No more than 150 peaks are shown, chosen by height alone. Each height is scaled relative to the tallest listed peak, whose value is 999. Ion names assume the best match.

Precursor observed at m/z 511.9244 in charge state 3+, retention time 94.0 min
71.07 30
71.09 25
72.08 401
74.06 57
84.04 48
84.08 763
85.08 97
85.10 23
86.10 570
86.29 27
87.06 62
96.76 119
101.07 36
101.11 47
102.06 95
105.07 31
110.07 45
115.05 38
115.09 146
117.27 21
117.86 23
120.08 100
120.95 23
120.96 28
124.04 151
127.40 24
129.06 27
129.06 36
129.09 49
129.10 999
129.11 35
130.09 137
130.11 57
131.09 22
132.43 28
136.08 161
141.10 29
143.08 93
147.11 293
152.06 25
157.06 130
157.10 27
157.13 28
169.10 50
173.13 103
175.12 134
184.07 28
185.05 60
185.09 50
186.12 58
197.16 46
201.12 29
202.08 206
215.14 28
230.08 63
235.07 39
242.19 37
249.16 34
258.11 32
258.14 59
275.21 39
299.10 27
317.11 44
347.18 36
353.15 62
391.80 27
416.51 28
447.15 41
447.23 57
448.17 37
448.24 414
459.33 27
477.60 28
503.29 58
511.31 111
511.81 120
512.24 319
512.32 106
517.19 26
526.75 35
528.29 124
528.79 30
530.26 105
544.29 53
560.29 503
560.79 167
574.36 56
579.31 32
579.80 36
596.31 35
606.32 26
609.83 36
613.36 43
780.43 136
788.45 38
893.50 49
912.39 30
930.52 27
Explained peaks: 147.11 y1 +K, 74.06 y1(2+), 275.21 y2 +K, 459.33 y4 +AL, 574.36 y5 +D, 788.45 y7 +DV, 560.29 y10(2+) +PSM[Oxidation], 609.83 y11(2+) +V, 202.08 b2 +SN, 129.10 y1-H2O, 130.09 y1-NH3, 528.29 y10-CH4SO(2+), 184.07 b2-H2O, 185.05 b2-NH3, 299.10 b3-NH3, 447.15 internal PSM[Oxidation]D, 72.08 immonium V, 84.08 immonium K-NH3, 86.10 immonium L/I, 87.06 immonium N, 101.11 immonium K, 85.08 immonium K-NH3 isotope, 130.11 y1-H2O isotope, 528.79 y10-CH4SO(2+) isotope, 560.79 y10(2+) isotope
Match: SNNVPSM[Oxidation]DVDALKK, 99%
Modified residues: oxidation on M7 | Molecular formula: C63H108N18O24S | Monoisotopic mass: 1532.7505 Da | Share of listed intensity explained: 52% | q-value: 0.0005 | Measured neutral mass: 1532.751 Da | Order not fixed by the main ion series: S1-N2, P5-M7, D8-V9, A11-L12

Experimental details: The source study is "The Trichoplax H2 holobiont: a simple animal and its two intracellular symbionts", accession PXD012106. Sample origin: Trichoplax sp. H2. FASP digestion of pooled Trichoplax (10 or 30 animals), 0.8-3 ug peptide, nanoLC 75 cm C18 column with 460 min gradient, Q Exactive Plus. The digesting enzyme was trypsin. The fragmentation method was HCD.